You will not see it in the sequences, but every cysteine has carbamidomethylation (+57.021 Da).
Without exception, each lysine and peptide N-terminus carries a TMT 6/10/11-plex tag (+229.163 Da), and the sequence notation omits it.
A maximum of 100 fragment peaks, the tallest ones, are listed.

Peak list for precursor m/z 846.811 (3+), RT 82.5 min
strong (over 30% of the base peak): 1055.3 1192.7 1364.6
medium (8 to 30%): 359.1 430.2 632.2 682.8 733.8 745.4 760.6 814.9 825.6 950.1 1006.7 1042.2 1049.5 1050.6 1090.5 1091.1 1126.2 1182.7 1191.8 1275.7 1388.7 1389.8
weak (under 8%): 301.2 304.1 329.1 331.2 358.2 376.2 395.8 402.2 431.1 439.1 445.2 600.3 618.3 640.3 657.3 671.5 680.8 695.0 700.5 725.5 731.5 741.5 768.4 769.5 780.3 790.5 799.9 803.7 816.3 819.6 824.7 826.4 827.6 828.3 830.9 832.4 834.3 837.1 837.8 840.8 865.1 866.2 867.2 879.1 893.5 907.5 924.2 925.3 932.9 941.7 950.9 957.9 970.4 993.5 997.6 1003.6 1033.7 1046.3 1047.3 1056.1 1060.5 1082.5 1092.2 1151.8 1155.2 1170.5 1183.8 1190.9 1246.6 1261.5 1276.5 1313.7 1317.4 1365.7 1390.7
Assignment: EAPPPSVVTRPEPQALPSPAIR (prob. 0.99)
Theoretical neutral mass: 2537.4169 Da
Matched intensity: 43%
Bonds covered: 9 of 21
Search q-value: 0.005
Protein match: Probable ATP-dependent RNA helicase DDX17 (DDX17, Q92841)
Neutral mass: 2537.411 Da
Termini: one end was not made by the enzyme
Order not shown by the fragments: E1-A2, P3-V7, V8-R10, P11-E12, P13-A15, P17-S18, P19-A20
Ion assignments:
640.3	y6
1049.5	y10
1275.7	y12
1055.3	y20^2
430.2	b2
907.5	b7
632.2	b10^2
745.4	b12^2
893.5	b15^2
950.1	b16^2
1042.2	b18^2
1126.2	b20^2
1182.7	b21^2
1246.6	b10-NH3
331.2	a1
402.2	a2
359.1	y3 or b1
1006.7	y19^2 or b8
1090.5	y21^2 or b19^2
431.1	b2+i
1050.6	y10+i
1276.5	y12+i

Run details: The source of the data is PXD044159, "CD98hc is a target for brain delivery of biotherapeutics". Species sampled: Homo sapiens. Protease used: trypsin. Spectra were acquired by CID fragmentation; the instrument was Orbitrap Fusion. Expect fragment mass errors of up to 0.5 m/z.